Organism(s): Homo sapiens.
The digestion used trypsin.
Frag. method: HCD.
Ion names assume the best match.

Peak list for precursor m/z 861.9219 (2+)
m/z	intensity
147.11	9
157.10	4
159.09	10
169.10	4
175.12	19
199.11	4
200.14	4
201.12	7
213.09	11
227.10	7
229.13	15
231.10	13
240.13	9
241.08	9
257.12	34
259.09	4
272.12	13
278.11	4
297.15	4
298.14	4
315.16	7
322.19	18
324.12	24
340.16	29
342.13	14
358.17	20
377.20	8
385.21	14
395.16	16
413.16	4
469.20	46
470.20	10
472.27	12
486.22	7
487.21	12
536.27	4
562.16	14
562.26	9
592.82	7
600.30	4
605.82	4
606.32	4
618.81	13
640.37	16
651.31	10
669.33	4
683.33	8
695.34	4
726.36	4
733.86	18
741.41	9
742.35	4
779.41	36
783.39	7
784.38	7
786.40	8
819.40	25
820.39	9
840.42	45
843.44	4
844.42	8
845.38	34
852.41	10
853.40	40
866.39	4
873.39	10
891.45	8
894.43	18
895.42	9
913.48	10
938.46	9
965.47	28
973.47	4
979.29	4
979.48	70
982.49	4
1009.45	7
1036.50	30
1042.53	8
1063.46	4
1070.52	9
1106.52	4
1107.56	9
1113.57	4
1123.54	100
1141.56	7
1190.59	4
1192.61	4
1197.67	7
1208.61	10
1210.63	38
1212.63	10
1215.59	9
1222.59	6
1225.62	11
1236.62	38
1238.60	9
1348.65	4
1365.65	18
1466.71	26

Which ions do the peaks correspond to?
y1 175.12, y2 322.19, y5 651.31, y6 779.41, y7 894.43, y8 965.47, y9 1036.50, y10 1123.54, y10++ 562.26, y11 1236.62, y11++ 618.81, y12 1365.65, y12++ 683.33, y13 1466.71, y13++ 733.86, y14++ 783.39, b3 257.12, b4 358.17, b5 487.21, b6 600.30, y10-NH3 1106.52, y12-NH3 1348.65, b4-H2O 340.16, b5-H2O 469.20, a3 229.13, prec-NH3++ 853.40, int GV 157.10, int KA 200.14, int VT 201.12, int TE-H2O 213.09, int TE 231.10, int EE-H2O 241.08, int EE 259.09, int ADK 315.16

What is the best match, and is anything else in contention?
(+43.01)-GGVTEISAADKAEEFR (confidence 99%)

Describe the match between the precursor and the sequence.
Theoretical m/z 861.9183; mass error +4.2 ppm.

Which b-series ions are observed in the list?
b3, b4, b5 and b6.

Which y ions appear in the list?
y1, y2, y5, y6, y7, y8, y9, y10, y11, y12, y13 and y14.